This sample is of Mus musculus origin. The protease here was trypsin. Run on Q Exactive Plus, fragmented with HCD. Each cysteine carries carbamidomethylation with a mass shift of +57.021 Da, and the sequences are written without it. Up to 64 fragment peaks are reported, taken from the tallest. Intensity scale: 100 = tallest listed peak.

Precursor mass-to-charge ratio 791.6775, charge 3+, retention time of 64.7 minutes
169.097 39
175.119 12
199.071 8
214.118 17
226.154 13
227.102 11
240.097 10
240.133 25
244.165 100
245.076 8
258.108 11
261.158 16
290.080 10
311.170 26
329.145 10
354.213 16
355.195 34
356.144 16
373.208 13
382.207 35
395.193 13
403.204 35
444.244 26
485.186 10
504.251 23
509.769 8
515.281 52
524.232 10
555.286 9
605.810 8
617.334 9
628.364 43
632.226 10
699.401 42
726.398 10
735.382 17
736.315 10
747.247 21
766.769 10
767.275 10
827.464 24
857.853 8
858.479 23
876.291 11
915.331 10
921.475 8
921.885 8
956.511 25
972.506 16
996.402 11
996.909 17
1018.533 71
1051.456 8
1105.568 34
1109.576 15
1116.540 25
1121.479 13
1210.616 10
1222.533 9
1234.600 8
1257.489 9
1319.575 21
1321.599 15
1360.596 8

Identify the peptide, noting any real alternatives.
AAAPAPEEEM[+15.9949]DECEQALAAEPK [very high]

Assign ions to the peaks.
244.165 y2, 515.281 y5, 628.364 y6, 699.401 y7, 169.097 internal AP, 382.207 b5, 355.195 y3-H2O, 311.170 b4, 444.244 y4, 240.133 internal AAP, 1116.540 y10, 827.464 y8, 747.247 internal PEEEM[+15.9949]D, 214.118 b3, 996.909 y17²⁺ 13C, 356.144 internal PEE, 354.213 a5, 373.208 y3, 226.154 y2-H2O, 395.193 internal PAPE, 227.102 internal PE, 258.108 internal EQ, 996.402 y17²⁺, 485.186 internal PEEE, 329.145 internal EQA, 290.080 internal EC, 240.097 internal EQ-H2O, 524.232 internal PAPEE, 1257.489 b12, 1360.596 y12, 245.076 internal DE

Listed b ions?
b3, b4, b5 and b12.

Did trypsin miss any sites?
No.

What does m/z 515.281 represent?
The annotation at m/z 515.281 is y5, which stands for the last 5 residues (AAEPK), charge 1+.

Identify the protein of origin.
Elongation factor 1-gamma (Eef1g, Q9D8N0), residues 254 to 275.